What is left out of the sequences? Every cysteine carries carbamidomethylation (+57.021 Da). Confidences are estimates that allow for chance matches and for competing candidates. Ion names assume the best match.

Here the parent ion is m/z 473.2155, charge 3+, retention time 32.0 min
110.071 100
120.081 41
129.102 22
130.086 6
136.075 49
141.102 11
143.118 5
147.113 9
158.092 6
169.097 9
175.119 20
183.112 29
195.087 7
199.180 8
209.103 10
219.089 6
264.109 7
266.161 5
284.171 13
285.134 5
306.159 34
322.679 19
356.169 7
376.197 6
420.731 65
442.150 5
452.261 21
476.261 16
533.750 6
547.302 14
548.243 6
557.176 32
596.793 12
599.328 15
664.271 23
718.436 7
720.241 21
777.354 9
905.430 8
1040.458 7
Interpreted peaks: y1 147.113; y2 284.171; y4 452.261; y5 599.328; b2 195.087; b4 442.150; b5 557.176; b6 720.241; y1-18 129.102; y1-17 130.086; y2-18 266.161; b3-18 264.109; int. PA-28 141.102; int. PA 169.097; int. AH 209.103; imm(H) 110.071; imm(F) 120.081; imm(Y) 136.075
Candidate: HGSCN(+0.98)YVFPAHK - 0.99
Formula: C63H88N18O18S
Theoretical neutral mass: 1416.6245 Da
Matched intensity: 55%
Cleavages seen: 8 of 11
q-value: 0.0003
Precursor neutral mass: 1416.625 Da

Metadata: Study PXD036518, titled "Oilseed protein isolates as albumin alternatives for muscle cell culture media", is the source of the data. Experimental condition: organism: Brassica napus; material: rapeseed protein isolate; extract: alkaline extraction, acid precipitation, soluble at pH 7.2, ultrafiltration 3 kDa. The digesting enzyme was trypsin. Instrument and fragmentation method: Orbitrap Exploris 480, HCD.